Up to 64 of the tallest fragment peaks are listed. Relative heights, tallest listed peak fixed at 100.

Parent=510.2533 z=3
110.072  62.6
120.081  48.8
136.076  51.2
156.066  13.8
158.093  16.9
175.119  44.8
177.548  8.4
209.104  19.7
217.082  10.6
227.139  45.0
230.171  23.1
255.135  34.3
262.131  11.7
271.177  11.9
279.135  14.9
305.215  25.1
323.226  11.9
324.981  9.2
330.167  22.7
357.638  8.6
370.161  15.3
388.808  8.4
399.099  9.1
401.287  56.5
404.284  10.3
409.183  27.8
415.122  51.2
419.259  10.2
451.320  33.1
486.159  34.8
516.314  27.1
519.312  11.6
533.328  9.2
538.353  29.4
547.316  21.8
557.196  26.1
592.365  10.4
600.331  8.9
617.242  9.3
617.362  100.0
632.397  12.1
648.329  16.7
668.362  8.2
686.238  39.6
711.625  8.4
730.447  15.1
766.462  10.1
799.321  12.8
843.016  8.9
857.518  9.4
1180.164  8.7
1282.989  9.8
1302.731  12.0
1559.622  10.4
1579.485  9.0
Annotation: 175.119 = y1; 401.287 = y3; 516.314 = y4; 617.362 = y5; 730.447 = y6; 415.122 = b3; 486.159 = b4; 557.196 = b5; 686.238 = b6; 799.321 = b7; 158.093 = y1-NH3; 271.177 = y2-NH3; 600.331 = y5-NH3; 209.104 = int HA; 217.082 = int TD; 330.167 = int ITD; 409.183 = int HAAE; 110.072 = immonium H
Proposed peptide: C(+45.99)QHAAEIITDLLR - almost certain
Calculated monoisotopic mass: 1527.7538 Da; Precursor error: -10.3 ppm; Species: Homo sapiens; Measured neutral mass: 1527.738 Da; Order not shown by the fragments: C1-H3

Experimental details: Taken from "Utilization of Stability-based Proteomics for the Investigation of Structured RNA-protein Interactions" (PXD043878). The origin of the sample is Homo sapiens. The sample: strain: LNCaP; material: nuclear lysate. Digested with trypsin. Instrument: Orbitrap Exploris 480; fragmentation: HCD.